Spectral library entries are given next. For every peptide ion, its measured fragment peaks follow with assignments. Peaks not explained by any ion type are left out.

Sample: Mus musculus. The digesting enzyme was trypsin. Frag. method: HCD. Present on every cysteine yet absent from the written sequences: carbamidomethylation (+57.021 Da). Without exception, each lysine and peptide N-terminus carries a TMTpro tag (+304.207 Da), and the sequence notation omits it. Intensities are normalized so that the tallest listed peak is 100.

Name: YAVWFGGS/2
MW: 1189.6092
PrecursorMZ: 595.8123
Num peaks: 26
120.08 70 imm(F)
145.06 22 y2-H2O
159.09 45 imm(W)
163.07 5 y2
177.10 4 internal-FG-CO
202.08 30 y3-H2O
205.10 9 internal-FG
220.09 2 y3
262.12 5 internal-FGG
305.21 1 tag ion
306.16 5 internal-WF-CO
334.16 3 internal-WF
349.15 6 y4-H2O
367.16 5 y4
391.18 2 internal-WFG
440.28 3 a1
468.28 14 b1
511.32 2 a2
539.31 38 b2
610.39 9 a3
638.38 100 b3
796.47 13 a4
824.46 59 b4
943.54 3 a5
971.53 9 b5
1028.55 4 b6
Confidence in the match: firm, 99%